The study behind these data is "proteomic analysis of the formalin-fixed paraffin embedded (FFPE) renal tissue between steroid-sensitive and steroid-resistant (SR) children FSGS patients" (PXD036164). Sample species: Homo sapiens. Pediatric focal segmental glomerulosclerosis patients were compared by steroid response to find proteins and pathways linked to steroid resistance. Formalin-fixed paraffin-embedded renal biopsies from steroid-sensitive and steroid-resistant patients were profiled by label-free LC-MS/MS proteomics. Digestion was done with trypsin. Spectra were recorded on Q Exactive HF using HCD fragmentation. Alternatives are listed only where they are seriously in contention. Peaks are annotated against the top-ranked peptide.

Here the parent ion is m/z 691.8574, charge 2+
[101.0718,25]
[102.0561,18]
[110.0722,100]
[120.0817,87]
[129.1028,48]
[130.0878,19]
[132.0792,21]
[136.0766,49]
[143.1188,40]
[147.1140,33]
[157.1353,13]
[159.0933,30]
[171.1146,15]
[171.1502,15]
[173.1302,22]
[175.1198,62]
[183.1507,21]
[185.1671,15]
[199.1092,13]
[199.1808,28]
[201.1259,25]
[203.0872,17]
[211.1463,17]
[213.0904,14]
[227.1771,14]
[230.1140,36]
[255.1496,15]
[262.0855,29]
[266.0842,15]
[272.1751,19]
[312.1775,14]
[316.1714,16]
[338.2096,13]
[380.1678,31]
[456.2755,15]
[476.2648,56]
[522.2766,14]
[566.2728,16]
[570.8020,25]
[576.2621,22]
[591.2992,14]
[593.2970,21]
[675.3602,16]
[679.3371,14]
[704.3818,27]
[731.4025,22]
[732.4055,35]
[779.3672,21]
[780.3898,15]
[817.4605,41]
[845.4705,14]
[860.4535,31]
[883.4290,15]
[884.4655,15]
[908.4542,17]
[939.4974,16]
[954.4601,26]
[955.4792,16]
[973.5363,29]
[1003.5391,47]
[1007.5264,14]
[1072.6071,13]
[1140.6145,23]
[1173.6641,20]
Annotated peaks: Imm-Q = 101.07 | Imm-H = 110.07 | Imm-F = 120.08 | Imm-W = 159.09 | y1 = 175.12 | y2-NH3 = 255.15 | y2 = 272.18 | b3 = 380.17 | y4 = 476.26 | y9(2+) = 570.80 | y5 = 591.30 | b5 = 679.34 | y6 = 704.38 | y7 = 817.46 | y8 = 1003.54 | y9 = 1140.61
Peptide candidates:
* [Carbamidomethyl]-GQHWLLDGFPR | fair, 70%
Precursor neutral mass: 1381.700 Da